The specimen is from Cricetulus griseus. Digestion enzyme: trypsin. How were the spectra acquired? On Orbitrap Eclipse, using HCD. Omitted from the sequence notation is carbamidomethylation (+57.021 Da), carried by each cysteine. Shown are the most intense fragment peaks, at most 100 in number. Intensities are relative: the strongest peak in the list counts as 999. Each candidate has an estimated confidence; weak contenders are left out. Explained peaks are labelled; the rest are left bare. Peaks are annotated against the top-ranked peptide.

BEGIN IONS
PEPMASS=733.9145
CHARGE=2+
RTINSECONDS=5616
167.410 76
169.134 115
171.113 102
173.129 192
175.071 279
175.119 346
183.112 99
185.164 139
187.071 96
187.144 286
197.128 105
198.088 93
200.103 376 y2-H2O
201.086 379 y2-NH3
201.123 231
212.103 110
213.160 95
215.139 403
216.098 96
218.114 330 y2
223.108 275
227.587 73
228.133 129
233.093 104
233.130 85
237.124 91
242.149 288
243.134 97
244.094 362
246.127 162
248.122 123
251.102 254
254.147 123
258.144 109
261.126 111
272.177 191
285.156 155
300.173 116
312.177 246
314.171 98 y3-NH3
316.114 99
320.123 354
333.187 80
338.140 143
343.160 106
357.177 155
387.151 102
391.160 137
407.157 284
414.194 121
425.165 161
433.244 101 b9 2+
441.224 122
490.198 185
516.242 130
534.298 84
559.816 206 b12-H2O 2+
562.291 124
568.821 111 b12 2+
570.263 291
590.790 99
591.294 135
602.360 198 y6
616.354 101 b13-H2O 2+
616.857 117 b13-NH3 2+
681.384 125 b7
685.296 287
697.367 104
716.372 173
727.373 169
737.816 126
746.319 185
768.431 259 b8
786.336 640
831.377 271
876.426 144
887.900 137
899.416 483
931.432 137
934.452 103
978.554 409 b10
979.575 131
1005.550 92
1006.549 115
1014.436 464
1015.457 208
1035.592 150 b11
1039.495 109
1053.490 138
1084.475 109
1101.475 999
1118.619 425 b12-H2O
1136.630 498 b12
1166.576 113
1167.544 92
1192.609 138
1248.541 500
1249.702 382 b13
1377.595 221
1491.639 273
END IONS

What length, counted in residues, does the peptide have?
It has 15 residues.

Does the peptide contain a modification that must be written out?
No, nothing to report.

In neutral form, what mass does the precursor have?
Using (m/z − 1.00728) × 2, the mass is 1465.814 Da.

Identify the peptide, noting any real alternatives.
KPGILGDSPLGTLQA (almost certain)

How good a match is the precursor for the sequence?
The calculated m/z is 733.9143, so the error is +0.3 ppm.

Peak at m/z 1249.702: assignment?
m/z: 1249.702 | Ion: b13 | Description: the first 13 residues (KPGILGDSPLGTL), charge 1+

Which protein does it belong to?
Ribonucleoprotein PTB-binding 1 (I79_005885, G3H6D0), residues 392 to 406; number of other genes with the same peptide: 1.

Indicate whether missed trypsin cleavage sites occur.
Count: 0.